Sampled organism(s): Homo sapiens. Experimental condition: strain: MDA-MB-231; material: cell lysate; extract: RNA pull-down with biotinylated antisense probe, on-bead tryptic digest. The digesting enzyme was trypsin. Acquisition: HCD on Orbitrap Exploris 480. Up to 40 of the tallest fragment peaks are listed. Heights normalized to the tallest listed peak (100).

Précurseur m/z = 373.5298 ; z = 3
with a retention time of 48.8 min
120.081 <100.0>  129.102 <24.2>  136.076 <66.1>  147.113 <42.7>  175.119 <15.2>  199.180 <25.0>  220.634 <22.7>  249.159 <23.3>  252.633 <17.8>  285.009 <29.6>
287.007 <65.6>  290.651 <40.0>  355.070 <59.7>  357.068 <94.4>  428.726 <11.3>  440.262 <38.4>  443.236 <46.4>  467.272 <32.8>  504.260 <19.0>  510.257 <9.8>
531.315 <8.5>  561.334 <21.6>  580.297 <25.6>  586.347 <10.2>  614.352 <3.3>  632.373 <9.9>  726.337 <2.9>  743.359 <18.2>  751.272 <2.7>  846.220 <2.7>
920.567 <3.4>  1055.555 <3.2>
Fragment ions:
136.076: immonium Y
443.236: y4
290.651: y5^2
580.297: y5
743.359: y6
175.119: y1
428.726: y7^2
510.257: y8^2
726.337: y6-17
Potential peptides:
* VYLYHGPNR, 0.99
Formula: C52H75N15O13
Monoisotopic mass: 1117.5669 Da
Precursor mass error: +0.6 ppm
Explained intensity: 26%
Neutral mass: 1117.568 Da